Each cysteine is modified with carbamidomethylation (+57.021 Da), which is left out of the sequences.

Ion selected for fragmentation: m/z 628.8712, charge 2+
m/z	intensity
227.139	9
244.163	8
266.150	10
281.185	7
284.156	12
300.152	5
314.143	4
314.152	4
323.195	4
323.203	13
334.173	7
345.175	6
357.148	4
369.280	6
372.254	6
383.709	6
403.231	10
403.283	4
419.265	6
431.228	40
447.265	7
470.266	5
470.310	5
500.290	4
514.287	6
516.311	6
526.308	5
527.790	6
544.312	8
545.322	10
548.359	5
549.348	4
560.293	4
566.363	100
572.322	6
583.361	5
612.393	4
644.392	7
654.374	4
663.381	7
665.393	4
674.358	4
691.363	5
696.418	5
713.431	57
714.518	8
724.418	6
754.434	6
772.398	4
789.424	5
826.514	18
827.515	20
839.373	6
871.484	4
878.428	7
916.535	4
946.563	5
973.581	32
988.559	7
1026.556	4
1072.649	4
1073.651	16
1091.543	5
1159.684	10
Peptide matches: {"PSVFIFPPKPK": "50%", "PSVFLFPPKPK": "50%"}
Peak annotations for the first candidate: [(227.139, "y2-NH3"), (244.163, "y2"), (266.150, "b3-H2O"), (284.156, "b3"), (323.203, "int. PPK"), (334.173, "int. SVF"), (372.254, "y3"), (403.231, "a4"), (431.228, "b4"), (516.311, "a5"), (526.308, "b5-H2O"), (544.312, "b5"), (566.363, "y5"), (713.431, "y6"), (826.514, "y7"), (973.581, "y8"), (1072.649, "y9"), (1159.684, "y10")]

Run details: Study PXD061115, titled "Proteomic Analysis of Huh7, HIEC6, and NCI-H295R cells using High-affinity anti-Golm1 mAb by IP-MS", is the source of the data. Taxonomy: Homo sapiens. The sample: strain: NCI-H295R; treatment: control IgG pull-down; extract: immunoprecipitation. The digest was prepared with trypsin. Instrument | Bruker Daltonics timsTOF series.